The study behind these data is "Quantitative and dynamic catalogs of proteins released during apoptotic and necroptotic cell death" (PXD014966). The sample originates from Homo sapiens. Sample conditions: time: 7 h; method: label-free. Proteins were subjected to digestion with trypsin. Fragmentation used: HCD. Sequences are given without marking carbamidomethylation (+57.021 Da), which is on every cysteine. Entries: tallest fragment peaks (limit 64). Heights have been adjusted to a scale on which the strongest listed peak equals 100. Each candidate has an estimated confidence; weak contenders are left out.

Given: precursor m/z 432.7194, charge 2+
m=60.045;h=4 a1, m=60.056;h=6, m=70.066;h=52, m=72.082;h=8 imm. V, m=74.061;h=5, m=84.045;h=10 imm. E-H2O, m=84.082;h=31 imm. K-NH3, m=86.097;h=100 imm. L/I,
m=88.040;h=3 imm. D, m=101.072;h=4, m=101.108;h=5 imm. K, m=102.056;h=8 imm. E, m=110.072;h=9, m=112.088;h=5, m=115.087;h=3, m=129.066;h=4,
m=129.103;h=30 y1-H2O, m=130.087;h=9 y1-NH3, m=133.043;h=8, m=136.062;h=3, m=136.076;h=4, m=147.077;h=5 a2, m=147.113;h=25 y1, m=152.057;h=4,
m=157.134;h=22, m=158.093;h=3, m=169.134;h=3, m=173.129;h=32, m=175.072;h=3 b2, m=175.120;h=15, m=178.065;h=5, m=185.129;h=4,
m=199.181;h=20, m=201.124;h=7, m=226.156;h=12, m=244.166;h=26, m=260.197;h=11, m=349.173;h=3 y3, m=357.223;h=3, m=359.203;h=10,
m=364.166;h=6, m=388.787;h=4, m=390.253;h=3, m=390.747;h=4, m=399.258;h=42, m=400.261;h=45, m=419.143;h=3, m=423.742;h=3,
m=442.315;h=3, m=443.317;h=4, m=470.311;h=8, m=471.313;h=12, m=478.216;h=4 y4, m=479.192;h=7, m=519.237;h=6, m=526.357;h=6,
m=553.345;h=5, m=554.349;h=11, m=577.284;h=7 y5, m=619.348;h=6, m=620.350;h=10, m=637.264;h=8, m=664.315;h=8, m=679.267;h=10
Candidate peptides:
#1 SSLVESDK (confidence 98%)
Elemental formula: C35H61N9O16
Monoisotopic mass: 863.4236 Da
Cleavages seen: 5 of 7
Taxon: Homo sapiens
Precursor neutral mass: 863.424 Da